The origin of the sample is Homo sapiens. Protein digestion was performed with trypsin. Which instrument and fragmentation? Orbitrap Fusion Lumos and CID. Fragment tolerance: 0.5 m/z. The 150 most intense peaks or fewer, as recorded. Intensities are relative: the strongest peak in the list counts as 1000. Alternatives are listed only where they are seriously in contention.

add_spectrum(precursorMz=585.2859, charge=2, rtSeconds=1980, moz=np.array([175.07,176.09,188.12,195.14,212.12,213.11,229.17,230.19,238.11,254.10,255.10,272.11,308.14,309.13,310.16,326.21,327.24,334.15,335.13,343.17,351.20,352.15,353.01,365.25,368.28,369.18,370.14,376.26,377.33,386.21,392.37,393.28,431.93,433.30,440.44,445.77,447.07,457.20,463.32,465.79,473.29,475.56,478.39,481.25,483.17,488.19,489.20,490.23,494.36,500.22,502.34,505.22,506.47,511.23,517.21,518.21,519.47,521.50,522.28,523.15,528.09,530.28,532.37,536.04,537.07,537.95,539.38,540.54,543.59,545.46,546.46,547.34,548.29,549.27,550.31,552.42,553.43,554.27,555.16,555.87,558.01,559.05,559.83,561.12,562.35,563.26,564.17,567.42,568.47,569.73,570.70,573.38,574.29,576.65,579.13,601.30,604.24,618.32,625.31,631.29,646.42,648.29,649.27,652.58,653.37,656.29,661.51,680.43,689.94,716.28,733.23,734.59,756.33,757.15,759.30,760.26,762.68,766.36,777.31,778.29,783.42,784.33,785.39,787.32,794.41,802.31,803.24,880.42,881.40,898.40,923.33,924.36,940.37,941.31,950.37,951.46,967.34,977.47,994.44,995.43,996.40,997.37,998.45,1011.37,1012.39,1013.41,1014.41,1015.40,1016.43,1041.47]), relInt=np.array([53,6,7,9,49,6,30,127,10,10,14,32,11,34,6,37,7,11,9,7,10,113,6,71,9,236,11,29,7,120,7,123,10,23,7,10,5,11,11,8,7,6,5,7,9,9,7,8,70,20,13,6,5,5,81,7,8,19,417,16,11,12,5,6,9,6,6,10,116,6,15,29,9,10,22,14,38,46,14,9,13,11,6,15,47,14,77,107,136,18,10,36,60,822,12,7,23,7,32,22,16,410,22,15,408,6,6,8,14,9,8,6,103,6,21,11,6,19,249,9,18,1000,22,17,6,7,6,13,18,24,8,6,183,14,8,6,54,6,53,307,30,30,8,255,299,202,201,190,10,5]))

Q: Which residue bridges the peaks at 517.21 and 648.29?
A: The interval measures 131.08 and matches methionine (M), residue mass 131.04.

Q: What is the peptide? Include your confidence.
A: (+229.16)-YEMMPNR
Chance of being right: 0.99
Could also be: nothing close

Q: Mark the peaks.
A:
175.07,y1
272.11,y2-NH3
365.25,a1
369.18,y3-NH3
370.14,y3-NH3 M+1
386.21,y3
393.28,b1
494.36,a2
517.21,y4
518.21,y4 M+1
522.28,b2
523.15,b2 M+1
576.65,prec-H2O++
625.31,a3
631.29,y5-NH3
648.29,y5
649.27,y5 M+1
653.37,b3
756.33,a4
759.30,y6-H2O
760.26,y6-H2O M+1
777.31,y6
778.29,y6 M+1
784.33,b4
785.39,b4 M+1
995.43,b6
996.40,b6 M+1

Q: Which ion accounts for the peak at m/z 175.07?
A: At m/z 175.07: y1, corresponding to the last residue (R), charge 1+.

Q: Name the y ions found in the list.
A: y1, y3, y4, y5 and y6.